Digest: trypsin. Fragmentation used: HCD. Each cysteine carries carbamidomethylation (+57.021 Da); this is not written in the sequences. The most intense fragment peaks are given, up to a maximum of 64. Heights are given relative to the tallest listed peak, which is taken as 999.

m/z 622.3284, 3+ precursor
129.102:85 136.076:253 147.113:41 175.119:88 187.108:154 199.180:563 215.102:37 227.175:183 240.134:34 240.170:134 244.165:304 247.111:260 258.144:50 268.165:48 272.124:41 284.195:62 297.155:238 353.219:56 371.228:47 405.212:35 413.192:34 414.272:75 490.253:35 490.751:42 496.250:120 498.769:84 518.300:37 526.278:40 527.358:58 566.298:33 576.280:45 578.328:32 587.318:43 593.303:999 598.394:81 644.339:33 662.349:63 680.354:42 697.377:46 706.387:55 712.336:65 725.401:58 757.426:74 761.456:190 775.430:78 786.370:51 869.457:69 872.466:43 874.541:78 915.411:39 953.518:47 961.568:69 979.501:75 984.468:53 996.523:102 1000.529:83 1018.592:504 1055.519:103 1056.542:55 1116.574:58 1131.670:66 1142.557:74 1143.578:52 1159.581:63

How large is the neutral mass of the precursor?
1863.963 Da, obtained as 3 × (m/z − 1.00728).

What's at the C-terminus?
It is arginine (R).

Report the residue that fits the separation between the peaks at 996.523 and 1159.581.
The two peaks differ by 163.058; this matches tyrosine (Y), residue mass 163.063.

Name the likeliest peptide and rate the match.
(carb)-KLFQHIADYLPSYAR (confidence 99%)

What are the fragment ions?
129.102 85 ?
136.076 253 Y immonium
147.113 41 ?
175.119 88 y1
187.108 154 ?
199.180 563 ?
215.102 37 ?
227.175 183 ?
240.134 34 ?
240.170 134 ?
244.165 304 ?
247.111 260 ?
258.144 50 ?
268.165 48 b2-NH3
272.124 41 ?
284.195 62 ?
297.155 238 y5++
353.219 56 ?
371.228 47 ?
405.212 35 ?
413.192 34 int FQH
414.272 75 ?
490.253 35 b8-NH3++
490.751 42 b8-NH3++ isotope
496.250 120 y4
498.769 84 b8++
518.300 37 ?
526.278 40 int LFQH
527.358 58 ?
566.298 33 ?
576.280 45 y5-NH3
578.328 32 ?
587.318 43 ?
593.303 999 y5
598.394 81 ?
644.339 33 ?
662.349 63 ?
680.354 42 b5-NH3
697.377 46 b5
706.387 55 y6
712.336 65 ?
725.401 58 ?
757.426 74 ?
761.456 190 ?
775.430 78 ?
786.370 51 ?
869.457 69 y7
872.466 43 ?
874.541 78 ?
915.411 39 ?
953.518 47 ?
961.568 69 ?
979.501 75 b8-NH3
984.468 53 y8
996.523 102 b8
1000.529 83 ?
1018.592 504 ?
1055.519 103 y9
1056.542 55 ?
1116.574 58 ?
1131.670 66 ?
1142.557 74 b9-NH3
1143.578 52 ?
1159.581 63 b9

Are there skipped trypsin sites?
1 left uncut: after K1.

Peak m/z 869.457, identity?
The m/z 869.457 peak is y7, meaning the last 7 residues (YLPSYAR), charge 1+.